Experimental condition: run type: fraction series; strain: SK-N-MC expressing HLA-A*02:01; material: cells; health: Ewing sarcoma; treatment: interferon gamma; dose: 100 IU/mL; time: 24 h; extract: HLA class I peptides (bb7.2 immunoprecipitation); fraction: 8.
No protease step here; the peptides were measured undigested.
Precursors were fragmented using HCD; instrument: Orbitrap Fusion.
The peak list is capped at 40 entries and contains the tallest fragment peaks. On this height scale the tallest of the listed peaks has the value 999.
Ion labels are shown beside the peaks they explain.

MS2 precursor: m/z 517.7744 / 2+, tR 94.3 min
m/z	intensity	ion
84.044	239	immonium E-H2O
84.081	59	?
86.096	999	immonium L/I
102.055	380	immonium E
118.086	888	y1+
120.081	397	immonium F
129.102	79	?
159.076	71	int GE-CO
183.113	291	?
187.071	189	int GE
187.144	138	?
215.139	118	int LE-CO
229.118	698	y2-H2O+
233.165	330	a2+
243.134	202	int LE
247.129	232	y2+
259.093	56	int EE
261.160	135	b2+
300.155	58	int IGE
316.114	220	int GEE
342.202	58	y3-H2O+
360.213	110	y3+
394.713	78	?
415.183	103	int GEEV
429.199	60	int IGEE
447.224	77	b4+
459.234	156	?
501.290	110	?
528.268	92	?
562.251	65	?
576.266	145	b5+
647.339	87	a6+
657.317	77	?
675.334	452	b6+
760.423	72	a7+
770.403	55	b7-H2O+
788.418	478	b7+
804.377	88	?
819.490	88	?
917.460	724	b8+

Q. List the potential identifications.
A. FIGEEVLEV
Match probability: 99%

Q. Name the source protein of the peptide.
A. Cyclic AMP-dependent transcription factor ATF-6 beta (ATF6B, Q99941), residues 190 to 198.

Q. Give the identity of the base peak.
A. The signal at m/z 86.096 corresponds to immonium L/I, namely the immonium ion of leucine or isoleucine.

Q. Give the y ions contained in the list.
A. y1, y2 and y3.